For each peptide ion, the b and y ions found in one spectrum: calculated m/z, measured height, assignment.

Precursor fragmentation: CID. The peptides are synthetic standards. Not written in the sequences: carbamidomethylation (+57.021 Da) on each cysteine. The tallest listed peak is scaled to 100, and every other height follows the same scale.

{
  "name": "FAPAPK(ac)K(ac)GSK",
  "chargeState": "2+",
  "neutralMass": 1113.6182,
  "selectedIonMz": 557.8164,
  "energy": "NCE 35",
  "mass": [219.113, 364.719, 387.203, 448.764, 484.255, 728.430, 799.467, 896.520],
  "relInt": [2, 2, 3, 100, 2, 9, 1, 7],
  "assignment": ["b2", "y6²⁺", "b4", "y8²⁺", "b5", "y6", "y7", "y8"]
}

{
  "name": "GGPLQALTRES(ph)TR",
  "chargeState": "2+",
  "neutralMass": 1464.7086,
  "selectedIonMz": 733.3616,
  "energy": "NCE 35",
  "mass": [276.167, 325.187, 415.182, 443.165, 447.761, 453.246, 471.724, 507.242, 512.283, 524.283, 571.272, 572.208, 595.782, 627.814, 637.367, 646.306, 676.340, 704.851, 728.309, 829.356, 894.516, 942.440, 1013.478, 1023.558, 1141.536, 1190.557, 1291.604, 1408.694],
  "relInt": [87, 19, 7, 58, 7, 10, 10, 27, 16, 21, 18, 6, 6, 32, 35, 20, 79, 76, 8, 45, 41, 44, 23, 100, 6, 32, 8, 5],
  "assignment": ["y2", "b4", "y6²⁺", "y3", "b9²⁺", "b5", "y7²⁺", "y8²⁺", "b10²⁺", "b6", "y9²⁺", "y4", "b11²⁺", "y10²⁺", "b7", "b12²⁺", "y11²⁺", "y12²⁺", "y5", "y6", "b9", "y7", "y8", "b10", "y9", "b11", "b12", "y12"]
}

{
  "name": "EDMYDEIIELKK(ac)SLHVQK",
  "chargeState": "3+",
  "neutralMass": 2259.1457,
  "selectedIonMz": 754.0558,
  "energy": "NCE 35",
  "mass": [245.077, 275.171, 312.695, 356.211, 374.240, 376.117, 441.264, 511.299, 539.181, 561.853, 624.383, 654.208, 682.917, 690.324, 711.415, 739.459, 775.376, 783.250, 803.980, 818.892, 861.493, 875.434, 881.520, 896.334, 943.025, 943.964, 993.498, 1008.545, 1009.615, 1057.527, 1066.059, 1122.699, 1138.461, 1379.640],
  "relInt": [3, 2, 2, 1, 4, 3, 2, 8, 4, 8, 5, 7, 35, 9, 18, 60, 3, 3, 38, 3, 100, 7, 16, 7, 60, 16, 3, 16, 12, 9, 6, 1, 2, 2],
  "assignment": ["b2", "y2", "y5²⁺", "y6²⁺", "y3", "b3", "y7²⁺", "y4", "b4", "y9²⁺", "y5", "b5", "y11²⁺", "b11²⁺", "y6", "y12²⁺", "b12²⁺", "b6", "y13²⁺", "b13²⁺", "y14²⁺", "b14²⁺", "y7", "b7", "y15²⁺", "b15²⁺", "b16²⁺", "y16²⁺", "y8", "b17²⁺", "y17²⁺", "y9", "b9", "b11"]
}